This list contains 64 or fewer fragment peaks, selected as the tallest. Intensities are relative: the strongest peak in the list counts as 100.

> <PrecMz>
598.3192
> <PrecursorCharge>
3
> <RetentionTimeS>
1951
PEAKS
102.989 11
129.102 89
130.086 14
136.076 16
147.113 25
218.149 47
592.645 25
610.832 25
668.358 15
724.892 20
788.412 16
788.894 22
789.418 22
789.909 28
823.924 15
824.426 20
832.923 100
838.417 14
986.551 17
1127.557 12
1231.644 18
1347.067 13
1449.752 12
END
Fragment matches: y1-H2O at 129.102, y1-NH3 at 130.086, Y immonium at 136.076, y1 at 147.113, y2 at 218.149, precursor-NH3+++ at 592.645, y10++ at 610.832, y11++ at 668.358, y12++ at 724.892, b13++ at 788.412, y13++ at 789.418, b14++ at 823.924, y14-NH3++ at 824.426, y14++ at 832.923, y8 at 986.551
Assignment: KSELDAYLQRLEEAK
Est. probability: 0.99
Alternative assignments: none in contention
Chemical formula: C78H129N21O27
Monoisotopic mass: 1791.9367 Da
Mass error: -0.5 ppm
Intensity explained: 78%
Backbone bonds with an ion: 8 of 14
Taxon: Eubacterium maltosivorans

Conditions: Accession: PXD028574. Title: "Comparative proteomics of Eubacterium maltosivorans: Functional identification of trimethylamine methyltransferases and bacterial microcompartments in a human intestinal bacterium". The sample analysed here came from Eubacterium maltosivorans. Protein digestion was performed with trypsin. MS2 spectra: HCD, acquired on Orbitrap Exploris 480.